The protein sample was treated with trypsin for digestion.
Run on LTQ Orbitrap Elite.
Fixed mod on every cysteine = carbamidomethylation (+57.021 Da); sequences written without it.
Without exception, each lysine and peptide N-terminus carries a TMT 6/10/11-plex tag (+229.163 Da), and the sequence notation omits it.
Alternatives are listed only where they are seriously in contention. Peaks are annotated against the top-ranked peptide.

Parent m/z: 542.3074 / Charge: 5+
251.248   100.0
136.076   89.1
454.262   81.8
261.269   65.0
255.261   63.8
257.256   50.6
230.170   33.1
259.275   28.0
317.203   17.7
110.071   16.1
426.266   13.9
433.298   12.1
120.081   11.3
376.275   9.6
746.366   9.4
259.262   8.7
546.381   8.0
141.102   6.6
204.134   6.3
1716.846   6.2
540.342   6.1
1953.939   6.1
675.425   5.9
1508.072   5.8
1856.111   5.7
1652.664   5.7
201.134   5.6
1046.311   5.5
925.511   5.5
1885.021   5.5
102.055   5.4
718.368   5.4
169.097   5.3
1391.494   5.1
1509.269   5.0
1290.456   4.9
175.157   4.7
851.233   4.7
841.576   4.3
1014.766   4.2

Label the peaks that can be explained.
[(376.275, "y1"), (433.298, "y2"), (546.381, "y3"), (675.425, "y4"), (317.203, "b1"), (454.262, "b2"), (746.366, "b4"), (426.266, "a2"), (718.368, "a4"), (102.055, "imm E"), (110.071, "imm H"), (136.076, "imm Y"), (230.170, "cleaved tag")]

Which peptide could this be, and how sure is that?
{"SHYEQDEAKKEELGK": "very high"}

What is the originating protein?
Prostaglandin-H2 D-isomerase / glutathione transferase (MGAL_10B026013, A0A8B6DV09), residues 107 to 121.

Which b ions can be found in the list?
b1, b2 and b4.